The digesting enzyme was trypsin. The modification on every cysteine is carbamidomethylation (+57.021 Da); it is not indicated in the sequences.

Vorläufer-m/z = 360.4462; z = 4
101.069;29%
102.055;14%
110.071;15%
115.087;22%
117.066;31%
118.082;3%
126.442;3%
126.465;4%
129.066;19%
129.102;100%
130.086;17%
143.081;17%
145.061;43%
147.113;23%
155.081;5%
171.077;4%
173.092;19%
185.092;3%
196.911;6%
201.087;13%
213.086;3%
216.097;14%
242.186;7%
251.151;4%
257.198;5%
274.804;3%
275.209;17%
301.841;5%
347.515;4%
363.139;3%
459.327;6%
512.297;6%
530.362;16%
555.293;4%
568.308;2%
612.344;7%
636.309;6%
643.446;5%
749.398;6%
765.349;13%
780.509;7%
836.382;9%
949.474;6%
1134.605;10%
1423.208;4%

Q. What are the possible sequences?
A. SGAAENEHLAAIKK
Confidence: firm

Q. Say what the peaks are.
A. 102.055 [E immonium]; 110.071 [H immonium]; 117.066 [a2]; 129.102 [y1-H2O]; 130.086 [y1-NH3]; 145.061 [b2]; 147.113 [y1]; 216.097 [b3]; 257.198 [y2-H2O]; 275.209 [y2]; 459.327 [y4]; 512.297 [y9(2+)]; 530.362 [y5]; 568.308 [y10-NH3(2+)]; 612.344 [y11(2+)]; 643.446 [y6]; 780.509 [y7]; 1134.605 [y10-H2O]

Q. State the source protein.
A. Peroxisomal hydratase-dehydrogenase-epimerase (SMACR_09269, A0A8S8ZHD1), residues 604 to 617.